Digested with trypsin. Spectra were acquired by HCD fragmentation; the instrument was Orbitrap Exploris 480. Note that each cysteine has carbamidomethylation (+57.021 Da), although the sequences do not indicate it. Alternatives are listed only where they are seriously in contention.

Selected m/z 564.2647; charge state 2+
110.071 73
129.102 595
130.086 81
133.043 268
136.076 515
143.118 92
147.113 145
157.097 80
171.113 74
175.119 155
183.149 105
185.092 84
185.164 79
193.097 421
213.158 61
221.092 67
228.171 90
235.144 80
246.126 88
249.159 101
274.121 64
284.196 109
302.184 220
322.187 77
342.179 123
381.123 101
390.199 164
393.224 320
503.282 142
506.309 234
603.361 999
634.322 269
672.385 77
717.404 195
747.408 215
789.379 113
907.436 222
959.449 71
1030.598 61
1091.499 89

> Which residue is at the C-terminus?
K, that is, lysine.

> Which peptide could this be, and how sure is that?
GYCLMIGGEK (99%)

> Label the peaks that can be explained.
y(1) at 147.113 | y(4) at 390.199 | y(5) at 503.282 | y(6) at 634.322 | y(7) at 747.408 | y(8) at 907.436 | b(2) at 221.092 | b(3) at 381.123 | y(1)-H2O at 129.102 | y(1)-NH3 at 130.086 | a(2) at 193.097 | C(cam) immonium at 133.043 | Y immonium at 136.076

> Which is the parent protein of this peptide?
6-phosphogluconate dehydrogenase, decarboxylating (gntZ, Q1MC44, Rhizobium johnstonii), residues 176 to 185 (not unique: other genes encoding it, 9).

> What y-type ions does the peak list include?
y1, y4, y5, y6, y7 and y8.

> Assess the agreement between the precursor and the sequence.
The calculated m/z is 564.2648, so the error is -0.2 ppm.